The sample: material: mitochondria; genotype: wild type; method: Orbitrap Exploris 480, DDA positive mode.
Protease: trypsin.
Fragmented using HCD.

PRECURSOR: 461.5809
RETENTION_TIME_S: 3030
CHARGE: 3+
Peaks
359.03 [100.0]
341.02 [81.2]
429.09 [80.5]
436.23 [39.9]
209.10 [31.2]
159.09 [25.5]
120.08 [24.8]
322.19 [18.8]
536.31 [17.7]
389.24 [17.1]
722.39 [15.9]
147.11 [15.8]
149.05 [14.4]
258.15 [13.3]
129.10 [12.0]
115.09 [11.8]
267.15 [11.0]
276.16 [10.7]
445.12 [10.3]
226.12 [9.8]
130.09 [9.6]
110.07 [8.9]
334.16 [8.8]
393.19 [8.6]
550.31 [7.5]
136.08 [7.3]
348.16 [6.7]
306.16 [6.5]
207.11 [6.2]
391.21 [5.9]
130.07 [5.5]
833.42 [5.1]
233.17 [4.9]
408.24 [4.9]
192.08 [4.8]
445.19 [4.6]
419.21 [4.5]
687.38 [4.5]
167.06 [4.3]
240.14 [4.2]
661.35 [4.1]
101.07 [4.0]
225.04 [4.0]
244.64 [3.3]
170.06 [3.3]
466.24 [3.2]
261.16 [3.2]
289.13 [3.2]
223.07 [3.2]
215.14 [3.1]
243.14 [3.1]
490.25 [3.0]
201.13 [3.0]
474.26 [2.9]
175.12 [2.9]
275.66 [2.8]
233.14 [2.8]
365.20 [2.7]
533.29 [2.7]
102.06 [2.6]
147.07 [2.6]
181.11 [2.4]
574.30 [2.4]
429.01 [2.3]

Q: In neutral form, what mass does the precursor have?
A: A neutral mass of 1381.721 Da follows from (m/z − 1.00728) × 3.

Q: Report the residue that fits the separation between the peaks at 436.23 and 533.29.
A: Delta = 97.06; match: proline (P) (residue mass 97.05).

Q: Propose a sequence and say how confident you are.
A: AHLNPQWFLEK (very high)

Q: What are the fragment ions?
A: 101.07 [imm. Q], 102.06 [imm. E], 110.07 [imm. H], 120.08 [imm. F], 129.10 [y1-H2O], 130.09 [y1-NH3], 147.11 [y1], 159.09 [imm. W], 181.11 [a2], 209.10 [b2], 258.15 [y2-H2O], 267.15 [b5++], 276.16 [y2], 322.19 [b3], 365.20 [internal-HLN], 389.24 [y3], 408.24 [a4], 419.21 [b4-NH3], 436.23 [b4], 474.26 [y7++], 533.29 [b5], 536.31 [y4], 661.35 [b6], 722.39 [y5], 833.42 [y6-NH3]